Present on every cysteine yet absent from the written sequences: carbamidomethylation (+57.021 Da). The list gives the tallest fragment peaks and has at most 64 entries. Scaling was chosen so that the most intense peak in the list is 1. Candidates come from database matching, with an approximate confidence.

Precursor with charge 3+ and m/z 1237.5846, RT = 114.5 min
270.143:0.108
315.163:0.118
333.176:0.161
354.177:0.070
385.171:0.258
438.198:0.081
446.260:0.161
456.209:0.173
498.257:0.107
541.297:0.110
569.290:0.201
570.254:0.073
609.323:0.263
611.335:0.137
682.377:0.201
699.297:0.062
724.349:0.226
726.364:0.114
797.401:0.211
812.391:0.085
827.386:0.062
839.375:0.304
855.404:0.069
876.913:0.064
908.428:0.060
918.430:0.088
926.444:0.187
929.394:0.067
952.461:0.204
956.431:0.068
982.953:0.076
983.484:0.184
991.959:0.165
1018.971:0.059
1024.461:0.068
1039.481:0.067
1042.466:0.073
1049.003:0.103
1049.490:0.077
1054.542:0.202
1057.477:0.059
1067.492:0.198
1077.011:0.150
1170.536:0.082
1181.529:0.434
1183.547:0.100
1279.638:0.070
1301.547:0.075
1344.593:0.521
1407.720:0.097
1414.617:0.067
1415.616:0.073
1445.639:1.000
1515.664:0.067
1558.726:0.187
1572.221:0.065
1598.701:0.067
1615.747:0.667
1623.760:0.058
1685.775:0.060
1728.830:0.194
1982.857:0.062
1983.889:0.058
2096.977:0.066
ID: APTADLLDEKPQQTDETELGITYNDIDDYLEGK
Confidence: 99%
Monoisotopic mass: 3709.7370 Da
Matched intensity: 81%
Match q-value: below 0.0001
Taxon: Bacillus atrophaeus
Neutral mass: 3709.732 Da
Explained peaks: y(3)+ at 333.18, y(4)+ at 446.26, y(5)+ at 609.32, y(6)+ at 724.35, y(7)+ at 839.38, y(8)+ at 952.46, y(9)+ at 1067.49, y(10)+ at 1181.53, y(11)+ at 1344.59, y(12)+ at 1445.64, y(13)+ at 1558.73, y(14)+ at 1615.75, y(15)+ at 1728.83, y(29)++ at 1685.78, b(3)+ at 270.14, b(5)+ at 456.21, b(6)+ at 569.29, b(7)+ at 682.38, b(8)+ at 797.40, b(9)+ at 926.44, b(10)+ at 1054.54, b(12)+ at 1279.64, b(13)+ at 1407.72, b(15)++ at 812.39, b(16)++ at 876.91, b(18)++ at 991.96, b(20)++ at 1077.01, y(3)-H2O+ at 315.16, y(14)-NH3+ at 1598.70, b(5)-H2O+ at 438.20, b(9)-H2O+ at 908.43, b(17)-H2O++ at 918.43, b(18)-H2O++ at 982.95, a(6)+ at 541.30, internal PQQ at 354.18, internal PTAD at 385.17, internal PTADL at 498.26, internal PQQTD at 570.25, internal PTADLL at 611.34, internal PQQTDE at 699.30

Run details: Material from Bacillus atrophaeus ATCC 9372 was analysed. Conditions of this sample: strain: ATCC 9372; material: spores; extract: SDS-PAGE single band, trypsin digest. The proteins underwent trypsin digestion. Analysis was carried out on Q Exactive HF.